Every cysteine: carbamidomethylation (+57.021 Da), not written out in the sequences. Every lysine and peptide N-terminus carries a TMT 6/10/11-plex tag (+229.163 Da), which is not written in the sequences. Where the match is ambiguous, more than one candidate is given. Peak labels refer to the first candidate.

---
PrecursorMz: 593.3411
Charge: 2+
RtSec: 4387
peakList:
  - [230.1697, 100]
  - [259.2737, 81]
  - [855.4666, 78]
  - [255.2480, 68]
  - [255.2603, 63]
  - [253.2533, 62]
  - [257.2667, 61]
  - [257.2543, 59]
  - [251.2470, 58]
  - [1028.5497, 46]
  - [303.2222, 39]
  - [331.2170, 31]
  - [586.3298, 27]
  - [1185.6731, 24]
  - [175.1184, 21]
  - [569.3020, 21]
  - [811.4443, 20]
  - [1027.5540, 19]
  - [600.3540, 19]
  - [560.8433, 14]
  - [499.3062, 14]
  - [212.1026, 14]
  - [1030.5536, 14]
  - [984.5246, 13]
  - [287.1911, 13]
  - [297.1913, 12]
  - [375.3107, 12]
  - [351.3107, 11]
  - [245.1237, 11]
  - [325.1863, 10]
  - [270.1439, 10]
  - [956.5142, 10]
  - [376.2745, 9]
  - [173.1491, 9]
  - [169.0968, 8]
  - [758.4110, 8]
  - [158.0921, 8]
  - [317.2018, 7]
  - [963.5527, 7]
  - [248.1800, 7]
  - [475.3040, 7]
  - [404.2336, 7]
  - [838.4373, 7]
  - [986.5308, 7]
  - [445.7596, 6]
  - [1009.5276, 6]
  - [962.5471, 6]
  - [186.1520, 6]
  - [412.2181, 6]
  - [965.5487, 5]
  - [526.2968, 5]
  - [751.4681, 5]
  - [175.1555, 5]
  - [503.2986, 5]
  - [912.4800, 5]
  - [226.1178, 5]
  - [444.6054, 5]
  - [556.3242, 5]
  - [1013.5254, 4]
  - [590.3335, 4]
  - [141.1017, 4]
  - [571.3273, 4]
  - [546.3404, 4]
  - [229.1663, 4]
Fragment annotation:
* 175.1184 = y1 +R
* 586.3298 = y6
* 758.4110 = y8 +AT
* 855.4666 = y9 +P
* 331.2170 = b1 +T
* 499.3062 = b3 +PA
* 600.3540 = b4 +T
* 811.4443 = b7 +PGG
* 158.0921 = y1-NH3
* 245.1237 = y2-NH3
* 569.3020 = y6-NH3
* 838.4373 = y9-NH3
* 303.2222 = a1
* 1185.6731 = precursor
* 212.1026 = internal PGG
* 270.1439 = internal PAT
* 325.1863 = internal PGGL
* 412.2181 = internal PGGLS
* 230.1697 = intact tag
Candidate: TPATPGGLSR
Assignment confidence: 99%
Alternatives: n/a
Molecular formula: C48[13C]4H89N14[15N]O16; Calculated mass: 1184.6716 Da; Matched intensity: 38%; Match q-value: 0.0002; Source protein: Glycoside hydrolase family 38 N-terminal domain-containing protein (MGAL_10B019264, A0A8B6DJW8); Position in protein: 238-247; Observed mass: 1184.668 Da; Stretches of unproven order: P5-G7, L8-S9

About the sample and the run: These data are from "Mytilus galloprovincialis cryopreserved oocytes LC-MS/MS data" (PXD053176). The sample was prepared from Mytilus galloprovincialis. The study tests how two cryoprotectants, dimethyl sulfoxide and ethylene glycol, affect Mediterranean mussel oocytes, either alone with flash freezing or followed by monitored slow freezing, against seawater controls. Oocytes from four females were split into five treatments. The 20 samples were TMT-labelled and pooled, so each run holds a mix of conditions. Conditions of this sample: material: oocytes; multiplexed conditions: seawater control, DMSO 1.5 M, ethylene glycol 1.5 M, each cryoprotectant with flash freezing or monitored slow freezing; fraction: 5. Cleaved with trypsin. Spectrometer: LTQ Orbitrap Elite.